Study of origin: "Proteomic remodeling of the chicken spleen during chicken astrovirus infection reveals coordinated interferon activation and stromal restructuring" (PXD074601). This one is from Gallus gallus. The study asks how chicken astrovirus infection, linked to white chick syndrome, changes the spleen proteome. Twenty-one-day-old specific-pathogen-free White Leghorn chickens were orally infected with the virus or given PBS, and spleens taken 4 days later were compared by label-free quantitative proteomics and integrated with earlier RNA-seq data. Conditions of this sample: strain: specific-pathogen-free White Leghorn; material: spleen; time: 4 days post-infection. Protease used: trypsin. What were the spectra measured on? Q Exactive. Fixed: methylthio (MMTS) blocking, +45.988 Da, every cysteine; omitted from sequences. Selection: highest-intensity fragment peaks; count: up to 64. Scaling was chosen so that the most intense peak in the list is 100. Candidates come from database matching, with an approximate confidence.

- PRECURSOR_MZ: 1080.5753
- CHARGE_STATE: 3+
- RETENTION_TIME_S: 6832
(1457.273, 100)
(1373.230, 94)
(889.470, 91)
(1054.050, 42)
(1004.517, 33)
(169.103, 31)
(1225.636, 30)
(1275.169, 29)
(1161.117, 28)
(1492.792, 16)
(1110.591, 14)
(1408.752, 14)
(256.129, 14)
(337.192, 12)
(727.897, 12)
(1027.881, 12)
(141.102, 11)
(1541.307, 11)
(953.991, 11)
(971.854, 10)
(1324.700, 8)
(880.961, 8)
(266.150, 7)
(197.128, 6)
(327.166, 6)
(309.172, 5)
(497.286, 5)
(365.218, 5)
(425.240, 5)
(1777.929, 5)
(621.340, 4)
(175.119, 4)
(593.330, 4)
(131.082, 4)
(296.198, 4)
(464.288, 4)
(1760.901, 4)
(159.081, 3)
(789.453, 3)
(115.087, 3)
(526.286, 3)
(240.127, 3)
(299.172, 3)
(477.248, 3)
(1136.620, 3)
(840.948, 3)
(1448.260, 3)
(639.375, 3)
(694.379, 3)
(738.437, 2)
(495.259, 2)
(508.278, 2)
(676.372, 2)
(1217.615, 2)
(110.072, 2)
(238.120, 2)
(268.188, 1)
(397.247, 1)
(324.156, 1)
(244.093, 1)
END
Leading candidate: SAPAPAPVVETIVTEPPEPVQTGGVYRPPGAR
Conf.: confident
PTMs: none | Elemental formula: C145H231N39O45 | Calculated monoisotopic mass: 3238.6986 Da | Matched intensity: 86% | Protein match: Protein CDV3 homolog (CDV3, Q5ZLH9) | Residues: 137-168 | Protein's organism: Gallus gallus | Stretches of unproven order: S1-A2, P17-E18, P19-R27, P28-A31
Assignments: y28(2+) 1457.27, y26(2+) 1373.23, y17(2+) 889.47, y20(2+) 1054.05, y19(2+) 1004.52, y23(2+) 1225.64, y24(2+) 1275.17, y22(2+) 1161.12, y29(2+) 1492.79, y21(2+) 1110.59, y27(2+) 1408.75, b3 256.13, y14(2+) 727.90, y30(3+) 1027.88, y30(2+) 1541.31, y18(2+) 953.99, y25(2+) 1324.70, y17-17(2+) 880.96, int. PAP 266.15, int. PV 197.13, b4 327.17, y5 497.29, int. PAPV 365.22, int. PVVE 425.24, y17 1777.93, y1 175.12, int. PAPVVE 593.33, a2 131.08, int. PVV 296.20, int. PAPVV 464.29, y17-17 1760.90, int. PVVET 526.29, a4 299.17, b6-18 477.25, y16(2+) 840.95, y28-18(2+) 1448.26, int. PVVETI 639.38, b6 495.26, b3-18 238.12, int. EPP 324.16